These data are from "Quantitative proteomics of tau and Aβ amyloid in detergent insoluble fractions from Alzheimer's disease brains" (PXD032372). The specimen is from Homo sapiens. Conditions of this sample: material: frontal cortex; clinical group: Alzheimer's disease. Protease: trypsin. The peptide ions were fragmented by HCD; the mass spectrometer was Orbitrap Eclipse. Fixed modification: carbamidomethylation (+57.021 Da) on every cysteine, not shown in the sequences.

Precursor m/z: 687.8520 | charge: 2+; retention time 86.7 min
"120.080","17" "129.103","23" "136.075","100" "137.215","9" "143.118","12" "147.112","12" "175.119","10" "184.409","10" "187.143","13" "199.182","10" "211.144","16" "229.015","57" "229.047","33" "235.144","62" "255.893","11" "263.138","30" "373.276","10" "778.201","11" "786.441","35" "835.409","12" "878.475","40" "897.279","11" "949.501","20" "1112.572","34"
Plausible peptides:
  YVYYYSYLLK (99%)
Calculated monoisotopic mass: 1373.6907 Da; Mass error: -0.9 ppm; Share of listed intensity explained: 55%; Bond coverage: 5 of 9; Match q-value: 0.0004; From protein: Phosphatidylinositol 3,4,5-trisphosphate 3-phosphatase and dual-specificity protein phosphatase PTEN (PTEN, P60484); Protein positions: 174-183; Species: Homo sapiens; Observed mass: 1373.689 Da; Residues the ladder does not order: Y1-V2, Y5-Y7
Matched peaks: 129.103: y1-H2O, 136.075: immonium Y, 147.112: y1, 235.144: a2, 263.138: b2, 373.276: y3, 786.441: y6, 949.501: y7, 1112.572: y8